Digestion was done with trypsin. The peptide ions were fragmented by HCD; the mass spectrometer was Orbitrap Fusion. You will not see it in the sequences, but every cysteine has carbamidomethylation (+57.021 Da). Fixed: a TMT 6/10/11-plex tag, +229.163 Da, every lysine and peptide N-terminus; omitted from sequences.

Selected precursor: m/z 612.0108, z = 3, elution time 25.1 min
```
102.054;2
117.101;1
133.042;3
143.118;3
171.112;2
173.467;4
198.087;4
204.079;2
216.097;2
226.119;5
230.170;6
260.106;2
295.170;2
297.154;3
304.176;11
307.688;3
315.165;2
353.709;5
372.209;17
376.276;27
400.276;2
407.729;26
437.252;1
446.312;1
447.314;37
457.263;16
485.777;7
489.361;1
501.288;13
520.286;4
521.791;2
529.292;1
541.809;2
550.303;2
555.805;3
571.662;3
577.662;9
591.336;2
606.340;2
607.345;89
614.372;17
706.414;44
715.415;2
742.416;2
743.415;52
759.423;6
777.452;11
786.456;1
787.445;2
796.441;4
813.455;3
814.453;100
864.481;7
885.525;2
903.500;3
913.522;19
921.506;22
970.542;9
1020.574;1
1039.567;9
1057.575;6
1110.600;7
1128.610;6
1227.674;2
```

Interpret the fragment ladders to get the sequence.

Given a precursor m/z of 612.0108 and a charge of 3+, the neutral mass equals 1833.011 Da.

y ladder as read from the C-terminus, with water plus a proton (19.018) as the base:
y1 376.276: +357.258 = K(+229.16)
y2 447.314: +71.038 = A
y3 607.345: +160.031 = C(+57.02)
y4 706.414: +99.069 = V
y5 777.452: +71.038 = A
y6 864.481: +87.029 = S
y7 921.506: +57.025 = G
y8 1020.574: +99.068 = V
Subtracting the last y ion from MH+: 813.44 = an unassigned stretch

b series, reading in from the N-terminus, initial value a proton (1.007):
b? 501.288: +500.281 = a gap (could be D + R, after taking off the terminal +229.16, in either order)
b? 614.372: +113.084 = L/I
b? 743.415: +129.043 = E
b? 814.453: +71.038 = A
b? 913.522: +99.069 = V
b? 970.542: +57.020 = G
b? 1057.575: +87.033 = S
b? 1128.610: +71.035 = A
b? 1227.674: +99.064 = V
Step from the last b ion to MH+ less water: 588.33 = an unassigned stretch

These singly charged ions give only part of the sequence: [500.281 Da]LEAVGSAVCAK. Any L could be I.

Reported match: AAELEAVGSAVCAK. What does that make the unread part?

500.281: (+229.16)-AAE, 500.280 by calculation
Whole peptide: calculated 1833.007 Da, measured 1833.011.

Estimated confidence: near certain
What each peak is:
- 376.276: y1
- 447.314: y2
- 607.345: y3
- 304.176: y3²⁺
- 706.414: y4
- 353.709: y4²⁺
- 777.452: y5
- 864.481: y6
- 921.506: y7
- 1020.574: y8
- 501.288: b3
- 614.372: b4
- 743.415: b5
- 814.453: b6
- 913.522: b7
- 970.542: b8
- 1057.575: b9
- 1128.610: b10
- 1227.674: b11
- 903.500: y7-H2O
- 796.441: b6-H2O
- 1039.567: b9-H2O
- 1110.600: b10-H2O
- 715.415: a5
- 786.456: a6
- 885.525: a7
- 606.340: precursor-NH3³⁺
- 143.118: internal-AV-CO
- 171.112: internal-AV
- 198.087: internal-GSA-H2O
- 216.097: internal-GSA
- 260.106: internal-VC
- 315.165: internal-AVGS
- 102.054: E immonium
- 133.042: C(cam) immonium
- 230.170: whole tag